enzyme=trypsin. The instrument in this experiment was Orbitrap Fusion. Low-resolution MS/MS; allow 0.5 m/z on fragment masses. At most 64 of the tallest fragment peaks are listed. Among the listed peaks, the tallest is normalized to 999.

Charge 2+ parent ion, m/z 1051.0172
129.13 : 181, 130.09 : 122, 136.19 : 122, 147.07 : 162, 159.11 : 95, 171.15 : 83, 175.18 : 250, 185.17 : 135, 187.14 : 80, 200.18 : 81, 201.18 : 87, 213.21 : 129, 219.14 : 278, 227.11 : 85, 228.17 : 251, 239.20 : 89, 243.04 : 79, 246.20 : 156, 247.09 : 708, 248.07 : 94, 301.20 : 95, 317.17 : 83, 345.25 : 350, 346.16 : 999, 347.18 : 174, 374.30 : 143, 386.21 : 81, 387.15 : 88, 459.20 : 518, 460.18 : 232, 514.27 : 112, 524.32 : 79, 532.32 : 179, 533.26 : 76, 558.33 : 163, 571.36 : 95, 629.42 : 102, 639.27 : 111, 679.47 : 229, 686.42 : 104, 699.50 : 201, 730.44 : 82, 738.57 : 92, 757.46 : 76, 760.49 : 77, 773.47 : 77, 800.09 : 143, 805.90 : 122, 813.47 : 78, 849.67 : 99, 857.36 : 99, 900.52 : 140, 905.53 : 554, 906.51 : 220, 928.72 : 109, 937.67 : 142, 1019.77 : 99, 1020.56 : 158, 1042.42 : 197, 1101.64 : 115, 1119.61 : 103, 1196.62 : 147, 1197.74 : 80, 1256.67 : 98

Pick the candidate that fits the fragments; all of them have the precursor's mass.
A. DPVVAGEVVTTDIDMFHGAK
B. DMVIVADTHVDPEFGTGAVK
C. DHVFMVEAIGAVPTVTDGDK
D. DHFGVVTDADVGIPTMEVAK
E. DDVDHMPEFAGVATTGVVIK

Answer: B
How many b and y ions match? 2 for A, 18 for B, 3 for C, 3 for D and 2 for E.

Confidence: 99%
Interpreted peaks: 147.07 = y1, 246.20 = y2, 317.17 = y3, 374.30 = y4, 532.32 = y6, 905.53 = y9, 1020.56 = y10, 1119.61 = y11, 1256.67 = y12, 247.09 = b2, 346.16 = b3, 459.20 = b4, 558.33 = b5, 629.42 = b6, 1196.62 = b11, 129.13 = y1-18, 228.17 = y2-18, 219.14 = a2, 679.47 = y7 or y13^2, 533.26 = y6 M+1, 906.51 = y9 M+1, 1197.74 = b11 M+1